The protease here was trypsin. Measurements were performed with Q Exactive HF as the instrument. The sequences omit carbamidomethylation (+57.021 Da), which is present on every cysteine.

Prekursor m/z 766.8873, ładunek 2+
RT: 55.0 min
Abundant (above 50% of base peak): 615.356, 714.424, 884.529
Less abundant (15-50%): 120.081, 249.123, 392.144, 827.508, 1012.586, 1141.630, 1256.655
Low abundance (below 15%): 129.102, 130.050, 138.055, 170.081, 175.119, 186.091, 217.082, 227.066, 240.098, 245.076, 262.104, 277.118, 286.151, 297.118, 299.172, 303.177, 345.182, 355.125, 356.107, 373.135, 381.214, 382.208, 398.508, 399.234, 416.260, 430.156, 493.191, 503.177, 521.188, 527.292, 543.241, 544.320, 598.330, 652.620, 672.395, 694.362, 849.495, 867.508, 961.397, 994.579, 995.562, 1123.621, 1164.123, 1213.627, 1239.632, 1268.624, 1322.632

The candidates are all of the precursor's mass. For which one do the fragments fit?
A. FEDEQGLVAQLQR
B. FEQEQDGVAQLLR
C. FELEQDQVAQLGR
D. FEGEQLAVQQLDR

Chosen: A (FEDEQGLVAQLQR).

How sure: very high, 99%
Matched peaks: 120.081 [F immonium]; 175.119 [y(1)]; 217.082 [internal ED-CO]; 227.066 [internal ED-H2O]; 245.076 [internal ED]; 249.123 [a(2)]; 277.118 [b(2)]; 286.151 [y(2)-NH3]; 299.172 [internal QGL]; 303.177 [y(2)]; 355.125 [internal DEQ-H2O]; 373.135 [internal DEQ]; 392.144 [b(3)]; 399.234 [y(3)-NH3]; 416.260 [y(3)]; 430.156 [internal DEQG]; 493.191 [a(4)]; 503.177 [b(4)-H2O]; 521.188 [b(4)]; 527.292 [y(4)-NH3]; 544.320 [y(4)]; 598.330 [y(5)-NH3]; 615.356 [y(5)]; 714.424 [y(6)]; 827.508 [y(7)]; 867.508 [y(8)-NH3]; 884.529 [y(8)]; 995.562 [y(9)-NH3]; 1012.586 [y(9)]; 1123.621 [y(10)-H2O]; 1141.630 [y(10)]; 1239.632 [y(11)-NH3]; 1256.655 [y(11)]